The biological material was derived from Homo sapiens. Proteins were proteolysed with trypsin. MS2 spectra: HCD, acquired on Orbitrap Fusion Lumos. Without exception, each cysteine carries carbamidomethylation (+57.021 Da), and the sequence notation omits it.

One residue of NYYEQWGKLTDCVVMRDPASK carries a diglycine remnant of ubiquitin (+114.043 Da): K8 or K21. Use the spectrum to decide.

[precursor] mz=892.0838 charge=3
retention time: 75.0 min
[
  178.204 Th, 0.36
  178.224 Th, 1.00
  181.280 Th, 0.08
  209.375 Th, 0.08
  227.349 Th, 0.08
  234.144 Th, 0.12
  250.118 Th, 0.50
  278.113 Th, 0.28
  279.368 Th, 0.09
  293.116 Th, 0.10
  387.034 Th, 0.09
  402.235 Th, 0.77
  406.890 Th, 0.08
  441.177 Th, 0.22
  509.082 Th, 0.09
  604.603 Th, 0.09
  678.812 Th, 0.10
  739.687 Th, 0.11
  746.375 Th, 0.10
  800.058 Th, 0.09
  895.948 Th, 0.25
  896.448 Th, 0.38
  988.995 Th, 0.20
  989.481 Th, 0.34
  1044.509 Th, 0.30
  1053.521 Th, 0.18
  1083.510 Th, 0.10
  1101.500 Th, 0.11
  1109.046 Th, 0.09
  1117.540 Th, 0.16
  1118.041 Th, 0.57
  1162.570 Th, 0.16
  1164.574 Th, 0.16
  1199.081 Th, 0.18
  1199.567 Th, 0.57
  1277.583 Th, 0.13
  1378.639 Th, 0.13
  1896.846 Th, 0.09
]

For y_4 at 402.235, y_10 at 1162.570 and y_12 at 1378.639, K8 gives a match and placement on K21 gives none. Modified at K8: NYYEQWGK[GG]LTDCVVMRDPASK.

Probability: 0.99
Peak assignments:
234.144: y_2
402.235: y_4
1162.570: y_10
1277.583: y_11
1378.639: y_12
746.375: y_13^2
895.948: y_15^2
988.995: y_16^2
1117.540: y_18^2
1199.081: y_19^2
278.113: b_2
441.177: b_3
1044.509: y_17-17^2
1109.046: y_18-17^2
250.118: a_2
293.116: internal YE
896.448: y_15^2 isotope